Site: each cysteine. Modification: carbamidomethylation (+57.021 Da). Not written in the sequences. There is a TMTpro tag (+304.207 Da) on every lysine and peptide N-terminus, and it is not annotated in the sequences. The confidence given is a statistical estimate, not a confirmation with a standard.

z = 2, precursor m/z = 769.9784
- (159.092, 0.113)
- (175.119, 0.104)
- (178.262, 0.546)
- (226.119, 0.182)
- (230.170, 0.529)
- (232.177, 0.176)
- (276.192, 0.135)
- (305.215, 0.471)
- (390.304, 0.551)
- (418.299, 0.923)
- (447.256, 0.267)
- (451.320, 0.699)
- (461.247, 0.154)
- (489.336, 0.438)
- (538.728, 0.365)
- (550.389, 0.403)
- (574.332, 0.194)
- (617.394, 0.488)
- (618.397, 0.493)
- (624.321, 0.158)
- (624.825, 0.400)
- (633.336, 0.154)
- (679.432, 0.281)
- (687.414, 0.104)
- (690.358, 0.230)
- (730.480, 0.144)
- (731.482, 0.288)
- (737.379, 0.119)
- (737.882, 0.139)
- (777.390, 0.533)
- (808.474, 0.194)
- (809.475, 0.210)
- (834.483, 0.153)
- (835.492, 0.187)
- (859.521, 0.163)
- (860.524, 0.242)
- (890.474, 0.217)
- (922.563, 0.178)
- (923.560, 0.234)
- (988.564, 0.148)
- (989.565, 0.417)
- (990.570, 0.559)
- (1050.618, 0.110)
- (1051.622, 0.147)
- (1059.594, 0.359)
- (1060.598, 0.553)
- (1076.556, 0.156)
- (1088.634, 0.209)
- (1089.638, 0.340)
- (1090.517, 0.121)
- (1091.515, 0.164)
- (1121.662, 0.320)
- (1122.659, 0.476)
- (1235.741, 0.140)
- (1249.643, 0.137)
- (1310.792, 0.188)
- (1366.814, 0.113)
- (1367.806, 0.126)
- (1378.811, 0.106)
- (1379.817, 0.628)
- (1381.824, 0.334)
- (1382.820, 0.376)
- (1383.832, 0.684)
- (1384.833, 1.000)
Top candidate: IAQLEEVK picked at isotope +1 (highly likely, 90%); alternatively LAQERSVK (less likely, 5%)
More than one peptide fits the precursor and some of the fragments.
Chemical formula: C57[13C]14H122N12[15N]4O20
Monoisotopic mass: 1536.9372 Da
Explained intensity: 34%
Cleavages seen: 7 of 7
Neutral mass: 1537.942 Da (M+1 peak)
Residues whose order the peaks leave open: none
Labelled peaks (first sequence):
  305.215 whole tag
  390.304 a1
  418.299 b1
  451.320 y1
  489.336 b2
  550.389 y2
  617.394 b3
  618.397 b3 isotope
  679.432 y3
  730.480 b4
  731.482 b4 isotope
  808.474 y4
  809.475 y4 isotope
  859.521 b5
  860.524 b5 isotope
  988.564 b6
  989.565 b6 isotope
Probably mixed in: RPTEICADPQFIIGGATR [z=3] - y1 175.119, y5 461.247, y6 574.332, y7 687.414, y8 834.483, y10 1059.594

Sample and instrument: Species sampled: Mus musculus. Sample details: material: heart. The digestion used trypsin. Instrument used: Orbitrap Fusion Lumos. Fragmentation used: HCD.